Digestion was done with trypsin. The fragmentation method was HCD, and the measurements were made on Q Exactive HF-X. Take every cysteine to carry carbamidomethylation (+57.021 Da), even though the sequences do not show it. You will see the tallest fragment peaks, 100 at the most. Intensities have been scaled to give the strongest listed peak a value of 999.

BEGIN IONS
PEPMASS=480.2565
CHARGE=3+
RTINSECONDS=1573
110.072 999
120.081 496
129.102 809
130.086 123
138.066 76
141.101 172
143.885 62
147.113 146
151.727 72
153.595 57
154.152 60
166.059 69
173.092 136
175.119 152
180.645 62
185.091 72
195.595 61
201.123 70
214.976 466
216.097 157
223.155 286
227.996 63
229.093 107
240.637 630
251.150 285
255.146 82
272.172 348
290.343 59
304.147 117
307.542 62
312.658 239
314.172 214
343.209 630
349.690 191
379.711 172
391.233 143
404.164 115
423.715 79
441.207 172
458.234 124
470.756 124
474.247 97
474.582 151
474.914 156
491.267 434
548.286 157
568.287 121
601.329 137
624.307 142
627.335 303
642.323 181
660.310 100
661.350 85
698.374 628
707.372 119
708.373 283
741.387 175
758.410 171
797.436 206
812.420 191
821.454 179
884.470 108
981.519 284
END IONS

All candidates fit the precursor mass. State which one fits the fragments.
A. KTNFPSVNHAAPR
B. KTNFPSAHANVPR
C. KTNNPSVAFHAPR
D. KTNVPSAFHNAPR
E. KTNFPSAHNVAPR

Option C. Count of matched b and y ions: 5 for A, 4 for B, 17 for C, 10 for D and 5 for E.

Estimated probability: 99%
Assigned peaks: 110.072 imm. H, 120.081 imm. F, 175.119 y1, 185.091 internal PS, 216.097 internal TN, 229.093 internal NN, 240.637 y4++, 255.146 y2-NH3, 272.172 y2, 312.658 b6-H2O++, 314.172 y5++, 343.209 y3, 349.690 y6++, 441.207 b4-NH3, 458.234 b4, 474.247 prec-H2O+++, 474.582 prec-NH3+++, 474.914 prec-NH3+++ isotope, 491.267 y9++, 548.286 y10++, 624.307 b6-H2O, 627.335 y5, 642.323 b6, 698.374 y6, 741.387 b7, 797.436 y7, 812.420 b8, 884.470 y8, 981.519 y9